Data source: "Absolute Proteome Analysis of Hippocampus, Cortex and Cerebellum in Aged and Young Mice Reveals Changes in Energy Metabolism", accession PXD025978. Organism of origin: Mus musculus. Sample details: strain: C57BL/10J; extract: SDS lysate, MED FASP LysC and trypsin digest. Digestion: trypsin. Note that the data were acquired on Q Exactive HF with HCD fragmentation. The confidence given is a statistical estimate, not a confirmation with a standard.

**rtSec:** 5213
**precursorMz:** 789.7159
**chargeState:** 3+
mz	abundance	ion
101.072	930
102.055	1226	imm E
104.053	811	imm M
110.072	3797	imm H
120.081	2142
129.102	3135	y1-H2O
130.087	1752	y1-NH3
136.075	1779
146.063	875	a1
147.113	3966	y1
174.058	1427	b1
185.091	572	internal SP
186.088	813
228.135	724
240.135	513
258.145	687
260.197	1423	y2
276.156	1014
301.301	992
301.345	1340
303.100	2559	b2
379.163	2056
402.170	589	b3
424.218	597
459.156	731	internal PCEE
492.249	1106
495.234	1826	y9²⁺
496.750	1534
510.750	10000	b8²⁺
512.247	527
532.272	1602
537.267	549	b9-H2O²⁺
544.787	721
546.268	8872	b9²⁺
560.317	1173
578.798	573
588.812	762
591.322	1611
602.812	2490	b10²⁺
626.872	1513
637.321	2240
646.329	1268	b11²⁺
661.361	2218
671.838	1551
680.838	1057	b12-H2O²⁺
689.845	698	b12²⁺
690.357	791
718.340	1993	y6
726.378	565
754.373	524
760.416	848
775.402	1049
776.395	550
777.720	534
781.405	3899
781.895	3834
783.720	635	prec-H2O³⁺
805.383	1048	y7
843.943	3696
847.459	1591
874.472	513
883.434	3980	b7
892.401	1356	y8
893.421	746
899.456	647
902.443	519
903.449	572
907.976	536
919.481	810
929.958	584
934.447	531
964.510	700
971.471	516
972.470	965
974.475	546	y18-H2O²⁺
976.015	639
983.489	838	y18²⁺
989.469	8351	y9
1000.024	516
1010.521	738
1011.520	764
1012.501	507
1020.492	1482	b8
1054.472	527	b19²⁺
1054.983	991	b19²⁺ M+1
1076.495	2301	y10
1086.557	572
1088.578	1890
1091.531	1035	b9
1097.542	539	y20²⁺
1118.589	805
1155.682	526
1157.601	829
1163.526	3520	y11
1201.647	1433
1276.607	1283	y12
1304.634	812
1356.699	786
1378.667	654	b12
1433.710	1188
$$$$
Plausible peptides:
1) [+42.0106]-MEVPRLDHALSSPSSPCEEIK, 0.99
Mods: acetylation on the N-terminus
Molecular formula: C100H163N27O35S2
Calculated mass: 2366.1246 Da
Precursor error: +0.5 ppm
Bond coverage: 14 of 20
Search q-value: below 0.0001
Source protein: Phytanoyl-CoA hydroxylase-interacting protein-like (Phyhipl, Q8BGT8)
Location: 1-21
Order not shown by the fragments: P4-D7, P16-E19
Probably co-isolated: QTFERLVDVICEK (2+, m/z 790.41): 276.156: y2 | 379.163: y3 | 492.249: y4 | 1088.578: b9 | 1433.710: b12